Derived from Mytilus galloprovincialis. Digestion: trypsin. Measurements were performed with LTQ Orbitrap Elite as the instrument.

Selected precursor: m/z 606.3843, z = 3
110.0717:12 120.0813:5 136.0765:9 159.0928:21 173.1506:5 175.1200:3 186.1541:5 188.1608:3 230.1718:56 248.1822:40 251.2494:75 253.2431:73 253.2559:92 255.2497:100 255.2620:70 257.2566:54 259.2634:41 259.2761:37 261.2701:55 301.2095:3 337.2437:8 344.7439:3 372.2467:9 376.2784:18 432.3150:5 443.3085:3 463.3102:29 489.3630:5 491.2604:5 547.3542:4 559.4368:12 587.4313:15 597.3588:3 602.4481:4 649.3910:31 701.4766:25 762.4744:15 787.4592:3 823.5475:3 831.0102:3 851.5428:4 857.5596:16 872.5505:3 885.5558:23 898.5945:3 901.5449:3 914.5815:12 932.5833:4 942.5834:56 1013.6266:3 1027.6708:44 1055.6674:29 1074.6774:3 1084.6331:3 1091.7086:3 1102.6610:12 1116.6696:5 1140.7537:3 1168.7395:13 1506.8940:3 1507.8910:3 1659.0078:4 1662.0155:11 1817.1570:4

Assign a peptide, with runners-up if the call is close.
1. (tmt)-K(tmt)NPSGIIWSK(tmt) - 99%

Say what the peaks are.
b5 (942.5834) | cleaved tag (230.1718) | a6 (1027.6708) | y3 (649.3910) | y2 (463.3102) | b6 (1055.6674) | b2 (701.4766) | b4 (885.5558) | Imm-W (159.0928) | y1 (376.2784) | y4 (762.4744) | b1 (587.4313) | a1 (559.4368) | a5 (914.5815) | y8 (1116.6696) | y6 (932.5833)

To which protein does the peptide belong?
Methenyltetrahydrofolate synthase domain-containing protein (MGAL_10B085656, A0A8B6HRA5), residues 227 to 236.